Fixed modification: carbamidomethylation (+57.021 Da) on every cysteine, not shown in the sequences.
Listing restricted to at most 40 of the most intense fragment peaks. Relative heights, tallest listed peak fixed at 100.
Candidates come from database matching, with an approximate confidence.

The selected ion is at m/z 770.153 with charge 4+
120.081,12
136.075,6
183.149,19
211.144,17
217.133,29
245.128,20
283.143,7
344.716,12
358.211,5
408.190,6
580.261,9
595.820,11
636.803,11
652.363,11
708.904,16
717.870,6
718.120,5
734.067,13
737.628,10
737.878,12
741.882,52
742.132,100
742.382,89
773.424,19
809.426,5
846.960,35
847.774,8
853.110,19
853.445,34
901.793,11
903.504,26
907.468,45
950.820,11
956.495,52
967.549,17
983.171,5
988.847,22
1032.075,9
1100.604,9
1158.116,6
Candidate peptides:
* LPFYNQDHEKLFELILMEEIRFPR (prob. 99%)
Elemental formula: C144H217N35O38S | Monoisotopic mass: 3076.5844 Da | Explained intensity: 89% | Protein match: RAC-alpha serine/threonine-protein kinase (AKT1, P31749) | Observed mass: 3076.583 Da
Marked peaks: 344.72 y5++; 595.82 y9++; 652.36 y10++ +I; 708.90 y11++ +L; 773.42 y12++ +E; 846.96 y13++ +F; 903.50 y14++ +L; 967.55 y15++ +K; 1032.08 y16++ +E; 1100.60 y17++ +H; 734.07 y17+++; 1158.12 y18++ +D; 853.11 y20+++ +NQ; 907.47 y21+++ +Y; 956.50 y22+++ +F; 988.85 y23+++ +P; 741.88 y23++++; 211.14 b2 +LP; 358.21 b3 +F; 636.80 b10++; 183.15 a2; 217.13 int(PF-CO); 245.13 int(PF); 408.19 int(PFY); 120.08 imm. F; 136.08 imm. Y; 742.13 y23++++ iso1; 742.38 y23++++ iso2; 853.45 y20+++ iso1

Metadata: This sample is of Homo sapiens origin. The proteins were cleaved with trypsin. Fragmentation: HCD.